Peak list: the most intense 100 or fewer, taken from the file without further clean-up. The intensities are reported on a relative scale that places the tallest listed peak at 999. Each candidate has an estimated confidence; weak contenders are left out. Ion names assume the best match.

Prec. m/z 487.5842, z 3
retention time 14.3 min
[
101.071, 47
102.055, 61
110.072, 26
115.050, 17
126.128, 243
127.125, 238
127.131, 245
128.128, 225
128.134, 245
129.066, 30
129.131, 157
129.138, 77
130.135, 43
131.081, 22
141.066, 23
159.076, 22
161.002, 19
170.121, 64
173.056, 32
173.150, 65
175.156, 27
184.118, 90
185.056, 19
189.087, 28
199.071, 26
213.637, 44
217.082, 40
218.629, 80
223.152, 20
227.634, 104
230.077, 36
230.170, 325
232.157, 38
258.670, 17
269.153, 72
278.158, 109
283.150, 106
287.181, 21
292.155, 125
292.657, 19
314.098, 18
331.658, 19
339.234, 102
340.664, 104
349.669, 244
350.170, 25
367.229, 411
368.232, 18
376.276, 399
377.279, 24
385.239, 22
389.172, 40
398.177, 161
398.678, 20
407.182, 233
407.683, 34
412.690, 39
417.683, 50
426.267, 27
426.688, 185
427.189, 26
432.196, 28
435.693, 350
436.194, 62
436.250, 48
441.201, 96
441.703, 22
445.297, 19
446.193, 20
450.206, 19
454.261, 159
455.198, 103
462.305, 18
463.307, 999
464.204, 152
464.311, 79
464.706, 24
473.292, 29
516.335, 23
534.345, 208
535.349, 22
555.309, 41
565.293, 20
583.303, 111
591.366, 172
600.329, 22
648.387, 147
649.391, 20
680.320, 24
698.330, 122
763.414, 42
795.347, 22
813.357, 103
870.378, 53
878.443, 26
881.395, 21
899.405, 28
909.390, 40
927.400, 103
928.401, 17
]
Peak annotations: y2 at 463.307; b1 at 367.229; y1 at 376.276; b6^2 at 435.693; cleaved tag at 230.170; reporter at 128.134; reporter at 127.131; b4^2 at 349.669; reporter at 126.128; reporter at 127.125; b5^2 at 407.182; reporter at 128.128; y3 at 534.345; b6-H2O^2 at 426.688; y4 at 591.366; b5-H2O^2 at 398.177; b2 at 454.261; reporter at 129.131; b7^2 at 464.204; y5 at 648.387; b3^2 at 292.155; b4 at 698.330; b3 at 583.303; b3-H2O^2 at 283.150; b4-H2O^2 at 340.664; b2^2 at 227.634; b5 at 813.357; b7-H2O^2 at 455.198; b7 at 927.400; a1 at 339.234; b1^2 at 184.118; b2-H2O^2 at 218.629; y2+i at 464.311; reporter at 129.138; b6^2+i at 436.194; imm. E at 102.055; b6 at 870.378; b2-H2O at 436.250; int. GA-CO at 101.071; reporter at 130.135; y6 at 763.414; a3 at 555.309; int. SE at 217.082; b7-H2O at 909.390; y2^2 at 232.157; int. DGG at 230.077; b5^2+i at 407.683; int. DG at 173.056; int. GA at 129.066; a7 at 899.405; int. SE-CO at 189.087; a2 at 426.267; b6-H2O^2+i at 427.189; int. SE-H2O at 199.071; imm. H at 110.072; y7 at 878.443; b4^2+i at 350.170; b7^2+i at 464.706; b4-H2O at 680.320; y1+i at 377.279; y3-H2O at 516.335; int. AS-H2O at 141.066; int. AS at 159.076; int. AS-CO at 131.081; b5-H2O at 795.347; y3+i at 535.349; y4-H2O^2 at 287.181; y5+i at 649.391; b3-H2O at 565.293; b5-H2O^2+i at 398.678; y2-H2O^2 at 223.152; y2-H2O at 445.297; b3^2+i at 292.657; b1+i at 368.232; y3-H2O^2 at 258.670; int. GG at 115.050; b7+i at 928.401
Proposed sequence: [TMT6plex]-HSEDDGGASK[TMT6plex] (confident, 99%)
Monoisotopic mass: 1459.7309 Da
Precursor error: -0.1 ppm
Matched intensity: 90%
Bonds covered: 9 of 9
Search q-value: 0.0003
Taxon: Rattus norvegicus
Measured neutral mass: 1459.731 Da
Order not shown by the fragments: none

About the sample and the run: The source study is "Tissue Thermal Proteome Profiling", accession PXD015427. Organism of origin: Rattus norvegicus. Thermal proteome profiling is applied to tissues from animals dosed with the histone deacetylase inhibitor panobinostat, and to whole blood, to map proteome-wide thermal stability and organ-specific target and off-target engagement. Samples heated across a temperature range are multiplexed with TMT10 labels, so each run holds several temperature points. Digestion of the proteins employed trypsin. These are HCD spectra acquired on Q Exactive.